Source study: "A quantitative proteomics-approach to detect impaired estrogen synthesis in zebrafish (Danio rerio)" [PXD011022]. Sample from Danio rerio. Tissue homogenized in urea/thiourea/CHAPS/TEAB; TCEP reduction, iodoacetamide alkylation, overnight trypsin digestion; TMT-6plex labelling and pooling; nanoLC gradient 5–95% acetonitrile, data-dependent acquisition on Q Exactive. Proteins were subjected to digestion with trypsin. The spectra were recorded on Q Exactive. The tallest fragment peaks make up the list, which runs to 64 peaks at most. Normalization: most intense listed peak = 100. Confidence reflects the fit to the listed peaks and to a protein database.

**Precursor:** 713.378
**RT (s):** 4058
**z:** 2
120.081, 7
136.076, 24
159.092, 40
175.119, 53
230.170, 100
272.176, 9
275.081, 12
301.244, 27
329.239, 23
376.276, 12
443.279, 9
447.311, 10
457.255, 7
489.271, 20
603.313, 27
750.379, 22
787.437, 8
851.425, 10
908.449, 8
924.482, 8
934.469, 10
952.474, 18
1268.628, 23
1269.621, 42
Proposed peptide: [+229.1629]-VC[+57.0215]NFTTWIR [confident]
PTMs: a TMT 6/10/11-plex tag on the N-terminus and carbamidomethylation on C2; Molecular formula: C62[13C]4H101N16[15N]O16S; Intensity explained: 73%; Cleavages seen: 7 of 8; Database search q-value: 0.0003; Protein: trypsin (prss1, Q561Z7); Position in protein: 233-241; Precursor neutral mass: 1424.741 Da; Order not shown by the fragments: W7-I8
Interpreted peaks: 230.17 = intact tag, 175.12 = y1, 159.09 = immonium W, 301.24 = a1, 603.31 = b3, 329.24 = b1, 750.38 = b4, 489.27 = b2, 952.47 = b6, 275.08 = int C[+57.0215]N, 851.43 = b5, 934.47 = b6-H2O, 924.48 = a6, 457.26 = y3-NH3, 120.08 = immonium F